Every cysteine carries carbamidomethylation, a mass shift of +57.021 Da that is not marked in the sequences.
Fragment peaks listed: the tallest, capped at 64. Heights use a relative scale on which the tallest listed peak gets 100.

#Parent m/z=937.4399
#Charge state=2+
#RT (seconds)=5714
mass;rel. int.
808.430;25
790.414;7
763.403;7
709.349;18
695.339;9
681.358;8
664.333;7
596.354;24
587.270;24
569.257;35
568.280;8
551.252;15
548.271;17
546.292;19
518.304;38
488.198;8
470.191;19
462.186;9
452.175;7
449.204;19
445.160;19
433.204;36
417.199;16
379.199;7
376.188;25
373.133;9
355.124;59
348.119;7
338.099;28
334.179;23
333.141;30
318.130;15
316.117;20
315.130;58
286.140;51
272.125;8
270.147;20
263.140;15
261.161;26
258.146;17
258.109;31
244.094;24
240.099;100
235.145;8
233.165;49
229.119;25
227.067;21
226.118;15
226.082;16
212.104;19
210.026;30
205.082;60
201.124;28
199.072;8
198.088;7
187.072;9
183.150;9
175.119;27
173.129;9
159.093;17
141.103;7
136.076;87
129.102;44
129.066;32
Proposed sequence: FLDGIYVSETSTVEQDA
Certainty: high, 99%
Alternatives: none found
PTMs: none | Formula: C82H124N18O32 | Monoisotopic mass: 1872.8629 Da | Mass error: +1.2 ppm | Share of listed intensity explained: 47% | Backbone bonds with an ion: 9 of 16 | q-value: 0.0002 | Protein: 60S ribosomal protein L9, putative (BN1205_032480, B9PT01) | Residues whose order the peaks leave open: F1-L2, S8-V13, D16-A17
Fragment assignments:
ion	m/z
immonium Y	136.076
y2	205.082
EQD-H2O internal	355.124
y3-H2O	315.130
LDG internal	286.140
a2	233.165
b4	433.204
y3	333.141
b2	261.161
b3	376.188
b7	808.430
GIY internal	334.179
y3-NH3	316.117
b5	546.292
DGIY internal	449.204
y4-NH3	445.160
b6	709.349
VSET internal	417.199
SET internal	318.130
EQD internal	373.133
y2-H2O	187.072
y4	462.186
a6	681.358
b7-H2O	790.414

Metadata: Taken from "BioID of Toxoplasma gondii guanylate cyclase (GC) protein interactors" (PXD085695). Biological source: Toxoplasma gondii RH. Recorded for this sample: strain: RH; material: tachyzoites (purified from human foreskin fibroblasts); treatment: biotin 160 µM; time: 18 h; medium: D10 medium on human foreskin fibroblasts; extract: streptavidin pull-down of biotinylated proteins, on-bead trypsin digest. Cleavage enzyme: trypsin. Mass spectrometer: Q Exactive.